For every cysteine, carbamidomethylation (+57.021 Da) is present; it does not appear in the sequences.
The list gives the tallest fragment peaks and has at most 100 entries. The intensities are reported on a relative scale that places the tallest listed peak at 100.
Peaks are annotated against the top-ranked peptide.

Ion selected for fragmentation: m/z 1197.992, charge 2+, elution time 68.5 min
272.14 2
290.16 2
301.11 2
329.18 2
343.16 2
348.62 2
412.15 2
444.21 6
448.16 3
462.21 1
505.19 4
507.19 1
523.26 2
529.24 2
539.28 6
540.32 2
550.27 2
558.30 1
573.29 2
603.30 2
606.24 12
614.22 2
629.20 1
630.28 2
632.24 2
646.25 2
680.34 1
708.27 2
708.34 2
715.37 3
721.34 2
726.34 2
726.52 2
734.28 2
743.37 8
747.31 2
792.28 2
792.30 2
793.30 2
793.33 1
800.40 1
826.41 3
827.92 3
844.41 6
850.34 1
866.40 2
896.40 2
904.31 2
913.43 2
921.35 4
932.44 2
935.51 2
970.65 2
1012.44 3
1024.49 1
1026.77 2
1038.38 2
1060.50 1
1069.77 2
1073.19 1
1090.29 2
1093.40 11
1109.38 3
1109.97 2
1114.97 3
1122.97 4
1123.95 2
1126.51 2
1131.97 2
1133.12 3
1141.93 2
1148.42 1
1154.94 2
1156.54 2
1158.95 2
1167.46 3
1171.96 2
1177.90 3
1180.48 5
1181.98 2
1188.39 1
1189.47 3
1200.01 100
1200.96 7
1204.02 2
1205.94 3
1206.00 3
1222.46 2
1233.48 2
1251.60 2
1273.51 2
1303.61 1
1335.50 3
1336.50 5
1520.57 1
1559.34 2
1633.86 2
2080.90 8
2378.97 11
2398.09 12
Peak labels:
- 301.11: y3-H2O
- 343.16: b3
- 444.21: b4
- 448.16: y4
- 505.19: y5
- 539.28: b5-H2O
- 606.24: y6
- 726.34: b6-NH3
- 743.37: b6
- 792.30: y8
- 826.41: b7-H2O
- 844.41: b7
- 904.31: y9-NH3
- 913.43: b8-H2O
- 921.35: y9
- 1060.50: b9
- 1093.40: y11
- 1156.54: b10-H2O
- 1189.47: p-NH3(2+)
- 1335.50: y13
- 1336.50: y13 M+1
Top hit: DNLTLWTSENQGDEGETGEGEN
Posterior probability: 99%
Also possible: none
PTMs: none
Elemental formula: C96H143N27O45
Share of listed intensity explained: 24%
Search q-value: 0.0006
Order not shown by the fragments: D1-L3, L5-W6, S8-E9, N10-Q11, G12-D13, G15-E16, E19-N22

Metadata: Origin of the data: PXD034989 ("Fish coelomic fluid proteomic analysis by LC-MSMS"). Proteins were proteolysed with trypsin. The measurements were made on timsTOF Pro.